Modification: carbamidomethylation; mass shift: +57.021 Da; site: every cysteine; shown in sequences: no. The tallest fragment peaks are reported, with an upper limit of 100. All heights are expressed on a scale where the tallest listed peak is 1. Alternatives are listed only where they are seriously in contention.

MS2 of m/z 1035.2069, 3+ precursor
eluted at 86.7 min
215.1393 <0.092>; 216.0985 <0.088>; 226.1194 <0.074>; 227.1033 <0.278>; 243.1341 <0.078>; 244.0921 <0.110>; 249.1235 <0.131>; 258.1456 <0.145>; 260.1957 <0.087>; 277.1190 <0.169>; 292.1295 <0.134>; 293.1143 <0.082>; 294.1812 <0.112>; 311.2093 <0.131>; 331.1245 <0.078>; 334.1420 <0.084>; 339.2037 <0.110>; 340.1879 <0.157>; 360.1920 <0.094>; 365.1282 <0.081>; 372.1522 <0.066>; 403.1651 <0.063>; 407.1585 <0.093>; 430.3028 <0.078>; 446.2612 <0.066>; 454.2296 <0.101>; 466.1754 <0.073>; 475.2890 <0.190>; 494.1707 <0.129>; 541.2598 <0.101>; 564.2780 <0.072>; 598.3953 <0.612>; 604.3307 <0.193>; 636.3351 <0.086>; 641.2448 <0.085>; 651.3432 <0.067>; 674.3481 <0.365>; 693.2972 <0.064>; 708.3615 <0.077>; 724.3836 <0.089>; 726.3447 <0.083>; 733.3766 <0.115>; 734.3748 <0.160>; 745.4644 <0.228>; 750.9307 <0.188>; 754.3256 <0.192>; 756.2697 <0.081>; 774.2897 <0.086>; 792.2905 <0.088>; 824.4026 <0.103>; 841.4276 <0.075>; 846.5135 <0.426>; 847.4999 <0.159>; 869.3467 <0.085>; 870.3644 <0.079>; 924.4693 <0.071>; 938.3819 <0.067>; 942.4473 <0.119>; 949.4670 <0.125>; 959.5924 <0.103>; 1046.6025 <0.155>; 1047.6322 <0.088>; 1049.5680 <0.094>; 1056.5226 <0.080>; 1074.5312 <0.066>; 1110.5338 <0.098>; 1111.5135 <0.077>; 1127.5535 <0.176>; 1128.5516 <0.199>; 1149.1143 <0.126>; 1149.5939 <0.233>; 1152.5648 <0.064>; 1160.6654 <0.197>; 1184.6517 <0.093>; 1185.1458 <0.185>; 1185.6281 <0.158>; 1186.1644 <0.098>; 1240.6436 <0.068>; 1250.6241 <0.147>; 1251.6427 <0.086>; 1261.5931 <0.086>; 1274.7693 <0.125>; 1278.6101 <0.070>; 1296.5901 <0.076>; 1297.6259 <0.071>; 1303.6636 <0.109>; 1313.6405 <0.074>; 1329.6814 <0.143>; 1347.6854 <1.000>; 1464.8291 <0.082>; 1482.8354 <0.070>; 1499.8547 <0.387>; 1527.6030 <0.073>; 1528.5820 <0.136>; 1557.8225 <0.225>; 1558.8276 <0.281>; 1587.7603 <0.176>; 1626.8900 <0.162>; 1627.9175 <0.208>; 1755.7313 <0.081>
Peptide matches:
1. TGFNGPPGITNAWYQPELNSITFPAGILK, probable, 90%
Modified residues: none | Theoretical neutral mass: 3102.5815 Da | Cleavages seen: 13 of 28 | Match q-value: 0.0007 | Precursor neutral mass: 3102.599 Da | Order not shown by the fragments: T1-I9, T10-N11, P16-L18, N19-S20, P24-A25, G26-I27, L28-K29
Interpreted peaks:
* 226.1194 = internal PAG
* 260.1957 = y2
* 339.2037 = internal PAGI
* 340.1879 = internal PEL
* 403.1651 = b4-NH3
* 430.3028 = y4
* 454.2296 = internal PELN
* 598.3953 = y6
* 745.4644 = y7
* 824.4026 = b9-NH3
* 841.4276 = b9
* 846.5135 = y8
* 924.4693 = b10-H2O
* 959.5924 = y9
* 1056.5226 = b11
* 1110.5338 = b12-NH3
* 1127.5535 = b12
* 1128.5516 = b12 M+1
* 1160.6654 = y11
* 1296.5901 = b13-NH3
* 1313.6405 = b13
* 1482.8354 = y14-NH3
* 1499.8547 = y14
* 1627.9175 = y15

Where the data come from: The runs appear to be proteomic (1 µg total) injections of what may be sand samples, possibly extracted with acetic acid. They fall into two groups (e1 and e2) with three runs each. Cleavage enzyme: trypsin. The fragmentation method was HCD.